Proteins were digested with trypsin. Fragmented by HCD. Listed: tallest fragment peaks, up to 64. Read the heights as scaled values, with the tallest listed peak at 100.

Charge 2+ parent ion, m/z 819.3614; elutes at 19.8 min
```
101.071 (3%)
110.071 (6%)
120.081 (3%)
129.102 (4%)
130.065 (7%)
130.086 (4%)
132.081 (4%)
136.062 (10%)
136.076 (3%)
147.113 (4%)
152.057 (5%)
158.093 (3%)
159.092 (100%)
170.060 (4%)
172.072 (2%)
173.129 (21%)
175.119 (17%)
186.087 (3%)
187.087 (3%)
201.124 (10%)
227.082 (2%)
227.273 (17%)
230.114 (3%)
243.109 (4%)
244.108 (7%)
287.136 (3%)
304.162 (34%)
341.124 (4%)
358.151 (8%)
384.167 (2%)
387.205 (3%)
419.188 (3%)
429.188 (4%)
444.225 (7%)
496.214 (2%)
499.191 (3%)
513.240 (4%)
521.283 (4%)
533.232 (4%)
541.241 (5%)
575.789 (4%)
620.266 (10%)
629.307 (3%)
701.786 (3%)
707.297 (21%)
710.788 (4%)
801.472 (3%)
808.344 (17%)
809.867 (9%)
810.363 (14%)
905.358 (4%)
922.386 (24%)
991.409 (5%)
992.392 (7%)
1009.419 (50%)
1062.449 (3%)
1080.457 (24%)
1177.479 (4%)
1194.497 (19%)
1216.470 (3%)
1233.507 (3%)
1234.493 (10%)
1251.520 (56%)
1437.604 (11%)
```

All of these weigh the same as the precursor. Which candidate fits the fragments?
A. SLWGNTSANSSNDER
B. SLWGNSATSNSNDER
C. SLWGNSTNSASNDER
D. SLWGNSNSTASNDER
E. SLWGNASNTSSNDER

E: SLWGNASNTSSNDER. Ion matches (b and y): 13 for A, 13 for B, 12 for C, 12 for D and 17 for E.

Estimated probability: 99%
Identified fragments: imm. W = 159.092; y12 = 1251.520; y9 = 1009.419; y2 = 304.162; y10 = 1080.457; y8 = 922.386; a2 = 173.129; y6 = 707.297; y11 = 1194.497; y1 = 175.119; y7 = 808.344; prec-H2O(2+) = 810.363; y13 = 1437.604; y5 = 620.266; b2 = 201.124; y12-NH3 = 1234.493; internal WGN = 358.151; y9-NH3 = 992.392; internal WG = 244.108; b4 = 444.225; b5-NH3 = 541.241; y9-H2O = 991.409; y11-NH3 = 1177.479; y8-NH3 = 905.358; internal GNA = 243.109; internal WGNA = 429.188; y4 = 533.232; y13-NH3(2+) = 710.788; b3 = 387.205; y3 = 419.188; y12-H2O = 1233.507; y1-NH3 = 158.093; y10-H2O = 1062.449; b6 = 629.307; internal NA = 186.087; y2-NH3 = 287.136; internal GN = 172.072